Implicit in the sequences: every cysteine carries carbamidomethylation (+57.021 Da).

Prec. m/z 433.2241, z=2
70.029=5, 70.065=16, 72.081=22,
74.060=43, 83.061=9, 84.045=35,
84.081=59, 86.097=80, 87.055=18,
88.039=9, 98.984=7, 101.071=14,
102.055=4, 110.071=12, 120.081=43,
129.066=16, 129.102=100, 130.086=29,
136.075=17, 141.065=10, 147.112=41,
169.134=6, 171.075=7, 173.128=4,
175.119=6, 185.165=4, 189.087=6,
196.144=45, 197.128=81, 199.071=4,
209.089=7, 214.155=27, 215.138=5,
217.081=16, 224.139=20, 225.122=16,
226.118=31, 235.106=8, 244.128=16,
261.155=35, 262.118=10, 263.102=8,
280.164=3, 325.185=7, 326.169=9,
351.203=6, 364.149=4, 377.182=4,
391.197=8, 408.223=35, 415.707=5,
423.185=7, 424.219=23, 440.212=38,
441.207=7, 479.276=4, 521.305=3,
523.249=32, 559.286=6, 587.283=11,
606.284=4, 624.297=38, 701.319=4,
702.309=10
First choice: QLTDFNK
Chance of being right: 99%
Next best: none close
Mods: none | Formula: C38H60N10O13 | Mass error: -0.6 ppm | Species: Mytilus edulis | Precursor neutral mass: 864.434 Da
Ions assigned:
y1	147.11
y2	261.16
y3	408.22
y4	523.25
y5	624.30
y1-H2O	129.10
y1-NH3	130.09
y2-NH3	244.13
y3-NH3	391.20
y5-H2O	606.28
b2-H2O	224.14
b2-NH3	225.12
b3-H2O	325.19
b3-NH3	326.17
b4-H2O	440.21
b5-H2O	587.28
b6-H2O	701.32
b6-NH3	702.31
a1	101.07
a2	214.16
prec-H2O(2+)	424.22
internal-TD-CO	189.09
internal-LT-H2O	197.13
internal-TD-H2O	199.07
internal-LT	215.14
internal-TD	217.08
internal-DF-CO	235.11
internal-FN	262.12
internal-DF	263.10
internal-TDF	364.15
imm(T)	74.06
imm(Q-NH3)	84.05
imm(K-NH3)	84.08
imm(L/I)	86.10
imm(N)	87.06
imm(D)	88.04
imm(F)	120.08

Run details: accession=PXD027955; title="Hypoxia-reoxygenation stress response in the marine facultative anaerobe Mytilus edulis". The sample was taken from Mytilus edulis. Recorded for this sample: material: digestive gland mitochondria; extract: phosphoprotein enrichment; treatment: normoxic control. Digestion was done with trypsin. Run on Q Exactive.